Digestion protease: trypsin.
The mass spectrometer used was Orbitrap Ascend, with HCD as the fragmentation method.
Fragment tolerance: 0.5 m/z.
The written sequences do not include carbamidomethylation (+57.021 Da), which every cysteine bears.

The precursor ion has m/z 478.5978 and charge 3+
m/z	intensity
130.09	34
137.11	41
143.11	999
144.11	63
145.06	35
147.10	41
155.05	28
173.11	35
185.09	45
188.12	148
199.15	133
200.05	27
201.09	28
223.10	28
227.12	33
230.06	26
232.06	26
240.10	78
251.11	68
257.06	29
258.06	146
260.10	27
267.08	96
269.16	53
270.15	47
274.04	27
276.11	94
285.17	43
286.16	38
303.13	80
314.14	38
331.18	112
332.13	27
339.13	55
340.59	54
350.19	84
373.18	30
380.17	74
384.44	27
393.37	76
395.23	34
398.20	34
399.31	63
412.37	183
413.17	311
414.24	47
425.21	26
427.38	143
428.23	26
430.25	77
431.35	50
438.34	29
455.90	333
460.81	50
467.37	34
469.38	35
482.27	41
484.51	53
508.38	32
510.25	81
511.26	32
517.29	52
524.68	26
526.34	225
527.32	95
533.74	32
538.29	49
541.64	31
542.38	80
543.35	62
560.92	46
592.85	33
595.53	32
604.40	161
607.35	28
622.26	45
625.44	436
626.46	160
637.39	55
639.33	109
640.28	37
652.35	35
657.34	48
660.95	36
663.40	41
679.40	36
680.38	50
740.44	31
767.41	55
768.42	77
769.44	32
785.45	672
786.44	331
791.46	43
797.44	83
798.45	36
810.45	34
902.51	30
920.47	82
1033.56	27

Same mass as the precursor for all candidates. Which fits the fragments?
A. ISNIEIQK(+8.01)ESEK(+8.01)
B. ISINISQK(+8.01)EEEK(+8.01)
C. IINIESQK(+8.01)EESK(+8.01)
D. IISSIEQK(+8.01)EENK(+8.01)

D
The b and y ion matches total 8 for A, 11 for B, 8 for C and 18 for D.

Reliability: firm, 99%
Fragment assignments: 155.05 [y1], 199.15 [a2], 227.12 [b2], 269.16 [y2], 314.14 [b3], 398.20 [y3], 604.40 [y10²⁺], 625.44 [b6-H2O], 626.46 [b6-H2O+i], 663.40 [y5], 791.46 [y6], 920.47 [y7], 1033.56 [y8]